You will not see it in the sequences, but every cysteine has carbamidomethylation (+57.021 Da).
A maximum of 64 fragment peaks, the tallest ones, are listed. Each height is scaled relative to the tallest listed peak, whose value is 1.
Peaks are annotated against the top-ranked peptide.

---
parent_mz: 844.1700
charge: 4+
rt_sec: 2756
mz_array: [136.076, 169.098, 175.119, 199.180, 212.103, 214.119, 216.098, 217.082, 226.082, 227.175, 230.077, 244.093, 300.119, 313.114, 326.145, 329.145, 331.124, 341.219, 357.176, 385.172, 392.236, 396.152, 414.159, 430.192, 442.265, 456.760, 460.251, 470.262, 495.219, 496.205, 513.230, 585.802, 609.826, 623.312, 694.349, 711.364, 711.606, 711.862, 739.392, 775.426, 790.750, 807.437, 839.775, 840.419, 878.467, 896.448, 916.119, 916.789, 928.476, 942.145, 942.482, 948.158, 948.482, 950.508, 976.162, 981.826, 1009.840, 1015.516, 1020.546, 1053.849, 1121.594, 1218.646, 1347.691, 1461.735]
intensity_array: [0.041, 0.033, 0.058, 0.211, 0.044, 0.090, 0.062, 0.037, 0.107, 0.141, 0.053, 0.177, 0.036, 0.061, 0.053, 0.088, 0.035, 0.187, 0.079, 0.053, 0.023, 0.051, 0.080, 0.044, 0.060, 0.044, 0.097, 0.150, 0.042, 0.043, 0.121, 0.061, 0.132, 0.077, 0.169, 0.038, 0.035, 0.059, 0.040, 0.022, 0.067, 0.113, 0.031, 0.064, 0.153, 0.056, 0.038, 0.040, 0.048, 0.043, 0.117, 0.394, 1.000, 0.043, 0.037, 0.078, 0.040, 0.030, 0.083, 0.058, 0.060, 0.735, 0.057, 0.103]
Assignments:
  175.12 y1
  392.24 y7++
  456.76 y8++
  585.80 y10++
  942.48 y16++
  790.75 y20+++
  839.78 y21+++
  948.16 y24+++
  981.83 y25+++
  1015.52 y26+++
  1053.85 y27+++
  214.12 b2
  329.15 b3
  430.19 b4
  916.12 b23+++
  513.23 b5-H2O
  313.11 NDT-H2O internal
  326.15 PNN internal
  331.12 NDT internal
  136.08 imm. Y
Suggested sequence: VNDTTPNNFPLLYEEALRDEEERAGARPR with an M+1 precursor
Conf.: high
PTMs: none
Bonds covered: 12 of 28
From protein: Melanoma-associated antigen B4 (MAGEB4, O15481)
Species: Homo sapiens
Stretches of unproven order: V1-N2, P6-N8, P10-Y13, E14-D19, A24-P28

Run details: The sample was obtained from Homo sapiens. Proteolysis: trypsin. Peptides were fragmented with HCD.